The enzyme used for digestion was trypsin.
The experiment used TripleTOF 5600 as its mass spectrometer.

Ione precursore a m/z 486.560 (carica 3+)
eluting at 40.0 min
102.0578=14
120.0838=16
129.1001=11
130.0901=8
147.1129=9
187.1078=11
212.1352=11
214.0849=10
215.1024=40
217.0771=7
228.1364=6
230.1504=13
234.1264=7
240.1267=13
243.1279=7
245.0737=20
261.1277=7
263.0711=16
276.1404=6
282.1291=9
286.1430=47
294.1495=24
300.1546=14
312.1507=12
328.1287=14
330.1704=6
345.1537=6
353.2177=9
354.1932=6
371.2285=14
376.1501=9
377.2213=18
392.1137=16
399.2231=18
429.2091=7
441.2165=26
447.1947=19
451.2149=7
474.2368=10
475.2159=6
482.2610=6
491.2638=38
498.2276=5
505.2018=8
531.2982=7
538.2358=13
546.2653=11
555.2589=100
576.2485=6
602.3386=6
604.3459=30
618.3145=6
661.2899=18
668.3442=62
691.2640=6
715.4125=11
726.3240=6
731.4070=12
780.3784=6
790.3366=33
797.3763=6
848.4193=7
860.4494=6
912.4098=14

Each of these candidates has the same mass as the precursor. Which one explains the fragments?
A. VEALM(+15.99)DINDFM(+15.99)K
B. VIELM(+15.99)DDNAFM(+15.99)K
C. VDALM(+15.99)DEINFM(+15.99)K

C = VDALM(+15.99)DEINFM(+15.99)K. Matching b and y ions: 4 for A, 3 for B and 13 for C.

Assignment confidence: confident, 99%
Peak assignments: 147.1129: y1; 294.1495: y2; 441.2165: y3; 555.2589: y4; 668.3442: y5; 797.3763: y6; 912.4098: y7; 215.1024: b2; 286.1430: b3; 399.2231: b4; 546.2653: b5; 661.2899: b6; 790.3366: b7; 230.1504: y2-CH4SO; 276.1404: y2-H2O; 377.2213: y3-CH4SO; 491.2638: y4-CH4SO; 538.2358: y4-NH3; 604.3459: y5-CH4SO; 848.4193: y7-CH4SO; 482.2610: b5-CH4SO; 187.1078: a2; 371.2285: a4; 228.1364: int(IN); 261.1277: int(LM(+15.99)); 263.0711: int(M(+15.99)D); 300.1546: int(DAL); 392.1137: int(M(+15.99)DE); 447.1947: int(DALM(+15.99))